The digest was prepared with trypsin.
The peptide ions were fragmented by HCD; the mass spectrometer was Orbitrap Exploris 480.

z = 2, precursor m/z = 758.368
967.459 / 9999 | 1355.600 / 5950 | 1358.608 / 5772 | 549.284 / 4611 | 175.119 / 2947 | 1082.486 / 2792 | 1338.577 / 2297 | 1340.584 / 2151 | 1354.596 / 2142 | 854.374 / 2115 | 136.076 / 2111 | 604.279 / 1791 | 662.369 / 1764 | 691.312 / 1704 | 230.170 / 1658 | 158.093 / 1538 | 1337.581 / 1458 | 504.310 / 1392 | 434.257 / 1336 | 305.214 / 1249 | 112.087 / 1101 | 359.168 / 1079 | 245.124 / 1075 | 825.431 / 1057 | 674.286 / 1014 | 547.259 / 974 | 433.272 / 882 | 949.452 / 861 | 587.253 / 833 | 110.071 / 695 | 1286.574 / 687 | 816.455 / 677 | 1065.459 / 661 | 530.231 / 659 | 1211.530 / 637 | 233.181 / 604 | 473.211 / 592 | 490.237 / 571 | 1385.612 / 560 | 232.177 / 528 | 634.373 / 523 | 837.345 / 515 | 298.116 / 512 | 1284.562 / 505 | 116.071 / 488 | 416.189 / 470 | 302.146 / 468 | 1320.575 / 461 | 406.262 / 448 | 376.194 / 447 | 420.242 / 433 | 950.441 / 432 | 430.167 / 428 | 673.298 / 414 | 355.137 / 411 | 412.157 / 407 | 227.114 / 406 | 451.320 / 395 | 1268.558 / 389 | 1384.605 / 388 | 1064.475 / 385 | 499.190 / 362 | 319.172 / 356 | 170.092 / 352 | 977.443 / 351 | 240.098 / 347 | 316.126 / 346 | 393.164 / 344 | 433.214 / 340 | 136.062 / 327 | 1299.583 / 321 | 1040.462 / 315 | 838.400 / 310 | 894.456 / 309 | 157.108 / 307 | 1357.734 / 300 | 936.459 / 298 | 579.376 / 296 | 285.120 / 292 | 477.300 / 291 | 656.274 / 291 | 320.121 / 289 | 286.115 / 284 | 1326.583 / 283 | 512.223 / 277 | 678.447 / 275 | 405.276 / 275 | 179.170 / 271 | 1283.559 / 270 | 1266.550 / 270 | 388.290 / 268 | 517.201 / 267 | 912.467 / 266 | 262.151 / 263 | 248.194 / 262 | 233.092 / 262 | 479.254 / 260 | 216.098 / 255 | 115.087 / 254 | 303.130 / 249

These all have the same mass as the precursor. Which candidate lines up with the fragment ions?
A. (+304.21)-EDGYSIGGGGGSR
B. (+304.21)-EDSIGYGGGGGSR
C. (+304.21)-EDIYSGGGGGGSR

Candidate C: (+304.21)-EDIYSGGGGGGSR. Looking at matched b and y ions, we get 11 for A, 11 for B and 17 for C.

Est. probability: 99%
Peak identities: y11+ (967.459), b2+ (549.284), y1+ (175.119), y12+ (1082.486), y10+ (854.374), Y immonium (136.076), y8+ (604.279), b3+ (662.369), y9+ (691.312), y1-NH3+ (158.093), b1+ (434.257), cleaved tag (305.214), R-NH3 immonium (112.087), y4-NH3+ (359.168), y2-NH3+ (245.124), b4+ (825.431), y9-NH3+ (674.286), y7+ (547.259), y11-H2O+ (949.452), y8-NH3+ (587.253), y12-NH3+ (1065.459), y7-NH3+ (530.231), y6-NH3+ (473.211), y6+ (490.237), a3+ (634.373), y10-NH3+ (837.345), y5-NH3+ (416.189), y3-NH3+ (302.146), a1+ (406.262), y4+ (376.194), y11-NH3+ (950.441), y9-H2O+ (673.298), y12-H2O+ (1064.475), y3+ (319.172), y5+ (433.214), b5-H2O+ (894.456), y1-H2O+ (157.108), b5+ (912.467), y2+ (262.151)